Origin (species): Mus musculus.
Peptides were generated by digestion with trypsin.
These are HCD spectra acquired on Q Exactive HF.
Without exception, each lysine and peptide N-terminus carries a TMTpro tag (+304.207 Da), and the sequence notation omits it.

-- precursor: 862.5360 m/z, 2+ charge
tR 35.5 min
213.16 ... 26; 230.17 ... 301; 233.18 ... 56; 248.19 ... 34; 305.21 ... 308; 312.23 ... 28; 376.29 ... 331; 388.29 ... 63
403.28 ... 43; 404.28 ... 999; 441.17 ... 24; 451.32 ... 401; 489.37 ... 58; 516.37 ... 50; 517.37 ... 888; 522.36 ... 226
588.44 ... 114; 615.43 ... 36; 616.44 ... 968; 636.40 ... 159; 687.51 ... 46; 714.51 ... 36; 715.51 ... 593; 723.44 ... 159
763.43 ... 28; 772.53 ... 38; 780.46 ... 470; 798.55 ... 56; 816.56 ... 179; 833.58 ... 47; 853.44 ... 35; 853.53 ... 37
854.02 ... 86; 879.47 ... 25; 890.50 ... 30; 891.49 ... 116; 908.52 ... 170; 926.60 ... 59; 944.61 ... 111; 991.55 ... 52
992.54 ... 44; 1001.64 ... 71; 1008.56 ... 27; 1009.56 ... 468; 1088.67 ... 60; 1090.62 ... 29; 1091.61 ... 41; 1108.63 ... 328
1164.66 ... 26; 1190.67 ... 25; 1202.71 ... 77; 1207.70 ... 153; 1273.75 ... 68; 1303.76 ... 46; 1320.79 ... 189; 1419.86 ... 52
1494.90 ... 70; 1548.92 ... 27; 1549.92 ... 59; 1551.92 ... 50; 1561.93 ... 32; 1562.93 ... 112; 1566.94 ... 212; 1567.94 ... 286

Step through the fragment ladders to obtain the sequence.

With a charge of 2+, the precursor at m/z 862.5360 amounts to 1723.057 Da as a neutral molecule.

y series, reading in from the C-terminus, initial value water plus a proton (19.018):
y1 451.32: +432.30 = K(+304.21)
y2 522.36: +71.04 = A
y3 636.40: +114.04 = N
y4 723.44: +87.04 = S
y5 780.46: +57.02 = G
y6 908.52: +128.06 = Q
y7 1009.56: +101.04 = T
y8 1108.63: +99.07 = V
y9 1207.70: +99.07 = V
y10 1320.79: +113.09 = L/I
Last y ion to MH+: 403.27 = V with the terminal +304.21

b ions in order from the N-terminus, measured from a proton (1.007):
b1 404.28: +403.27 = V with the terminal +304.21
b2 517.37: +113.09 = L/I
b3 616.44: +99.07 = V
b4 715.51: +99.07 = V
b5 816.56: +101.05 = T
b6 944.61: +128.05 = Q
b7 1001.64: +57.03 = G
b8 1088.67: +87.03 = S
b9 1202.71: +114.04 = N
b10 1273.75: +71.04 = A
Step from the last b ion to MH+ less water: 432.30 = K(+304.21)

Peptide matched to the spectrum: VLVVTQGSNAK, computed mass 1723.049 Da. Note that the steps do not separate L from I.

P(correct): 99%
Matched peaks:
int LV 213.16
cleaved tag 305.21
int LVV 312.23
a1 376.29
b1 404.28
y1 451.32
a2 489.37
b2 517.37
y2 522.36
a3 588.44
b3 616.44
y3 636.40
a4 687.51
b4 715.51
y4 723.44
y5-NH3 763.43
y5 780.46
b5-H2O 798.55
b5 816.56
prec-H2O^2+ 853.53
prec-NH3^2+ 854.02
y6-H2O 890.50
y6-NH3 891.49
y6 908.52
b6-H2O 926.60
b6 944.61
y7-H2O 991.55
y7-NH3 992.54
b7 1001.64
y7 1009.56
b8 1088.67
y8-H2O 1090.62
y8-NH3 1091.61
y8 1108.63
y9-NH3 1190.67
b9 1202.71
y9 1207.70
b10 1273.75
y10-NH3 1303.76
y10 1320.79